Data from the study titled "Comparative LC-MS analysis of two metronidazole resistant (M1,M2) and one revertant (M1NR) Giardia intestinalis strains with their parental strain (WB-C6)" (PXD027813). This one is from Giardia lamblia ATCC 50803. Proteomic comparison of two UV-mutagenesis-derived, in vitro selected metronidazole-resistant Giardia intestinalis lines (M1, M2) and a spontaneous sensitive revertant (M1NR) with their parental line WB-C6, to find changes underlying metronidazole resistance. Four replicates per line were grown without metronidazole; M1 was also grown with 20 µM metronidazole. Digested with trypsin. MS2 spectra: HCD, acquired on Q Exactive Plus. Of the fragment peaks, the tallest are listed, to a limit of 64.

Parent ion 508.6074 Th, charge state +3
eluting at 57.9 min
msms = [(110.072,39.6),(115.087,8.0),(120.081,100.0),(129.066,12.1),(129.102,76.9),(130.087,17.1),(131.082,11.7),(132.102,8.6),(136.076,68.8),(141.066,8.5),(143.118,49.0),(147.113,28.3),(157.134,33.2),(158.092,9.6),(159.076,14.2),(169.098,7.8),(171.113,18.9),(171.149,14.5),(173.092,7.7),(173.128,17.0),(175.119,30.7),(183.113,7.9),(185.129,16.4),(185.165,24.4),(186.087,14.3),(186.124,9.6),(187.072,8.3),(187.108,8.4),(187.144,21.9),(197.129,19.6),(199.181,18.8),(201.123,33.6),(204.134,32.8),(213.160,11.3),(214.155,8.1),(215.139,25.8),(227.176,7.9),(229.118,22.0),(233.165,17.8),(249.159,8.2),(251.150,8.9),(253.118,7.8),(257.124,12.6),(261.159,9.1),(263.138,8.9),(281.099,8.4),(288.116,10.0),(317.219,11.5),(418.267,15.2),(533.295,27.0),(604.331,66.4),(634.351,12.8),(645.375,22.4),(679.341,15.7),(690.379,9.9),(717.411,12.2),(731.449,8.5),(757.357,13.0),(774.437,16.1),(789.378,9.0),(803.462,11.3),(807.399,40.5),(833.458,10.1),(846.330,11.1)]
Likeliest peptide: LLHDAEAGLADTIGK
Match confidence: 99%
PTMs: none | Calculated monoisotopic mass: 1522.7991 Da | Error: +0.8 ppm | Share of listed intensity explained: 37% | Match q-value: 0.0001 | Protein: Ankyrin repeat protein 1 (GL50803_0015587, A8B9H7) | Residues: 186-200 | Residues the ladder does not order: H3-E6
Labelled peaks:
y1-H2O	129.102
y6	604.331
b8	807.399
immonium H	110.072
y4-NH3++	201.123
y2	204.134
y1	147.113
y5	533.295
a2	199.181
y1-NH3	130.087
y8	774.437
b6	679.341
y4	418.267
y7	717.411
y3	317.219
y2-H2O	186.124
y2-NH3	187.108
b2	227.176